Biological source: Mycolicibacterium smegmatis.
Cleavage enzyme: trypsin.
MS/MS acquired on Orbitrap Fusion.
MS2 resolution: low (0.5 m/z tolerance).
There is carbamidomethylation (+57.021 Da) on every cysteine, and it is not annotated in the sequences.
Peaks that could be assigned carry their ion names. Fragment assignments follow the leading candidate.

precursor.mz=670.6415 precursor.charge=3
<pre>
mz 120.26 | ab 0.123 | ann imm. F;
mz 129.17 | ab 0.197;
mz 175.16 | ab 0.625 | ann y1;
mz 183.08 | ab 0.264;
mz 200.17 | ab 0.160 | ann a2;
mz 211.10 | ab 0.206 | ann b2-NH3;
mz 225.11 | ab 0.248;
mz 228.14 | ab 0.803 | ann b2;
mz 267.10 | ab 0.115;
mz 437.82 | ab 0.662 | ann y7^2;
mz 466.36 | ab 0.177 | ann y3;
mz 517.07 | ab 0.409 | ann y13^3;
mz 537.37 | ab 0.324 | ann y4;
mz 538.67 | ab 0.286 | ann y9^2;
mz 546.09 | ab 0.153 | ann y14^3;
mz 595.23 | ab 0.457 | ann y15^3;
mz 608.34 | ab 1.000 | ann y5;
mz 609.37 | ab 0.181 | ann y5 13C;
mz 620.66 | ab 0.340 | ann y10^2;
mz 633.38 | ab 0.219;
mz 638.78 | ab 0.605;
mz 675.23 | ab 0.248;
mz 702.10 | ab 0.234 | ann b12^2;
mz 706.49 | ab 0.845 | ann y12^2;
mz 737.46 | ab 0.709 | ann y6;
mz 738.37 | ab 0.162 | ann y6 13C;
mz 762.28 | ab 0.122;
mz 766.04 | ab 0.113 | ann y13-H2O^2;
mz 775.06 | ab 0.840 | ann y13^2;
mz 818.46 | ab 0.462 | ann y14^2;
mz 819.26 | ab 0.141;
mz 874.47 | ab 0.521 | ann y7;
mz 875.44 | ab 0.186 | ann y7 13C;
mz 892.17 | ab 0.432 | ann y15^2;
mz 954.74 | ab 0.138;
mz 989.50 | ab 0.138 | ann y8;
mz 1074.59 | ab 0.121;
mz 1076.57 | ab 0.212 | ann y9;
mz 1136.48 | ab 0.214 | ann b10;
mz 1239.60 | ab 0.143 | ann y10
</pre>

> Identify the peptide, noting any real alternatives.
LNFSHGDYSDHEAAYKR
Conf.: almost certain, 99%
Alternatives: nothing close

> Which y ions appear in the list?
y1, y3, y4, y5, y6, y7, y8, y9, y10, y12, y13, y14 and y15.

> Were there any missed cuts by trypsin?
1 in total, after K16.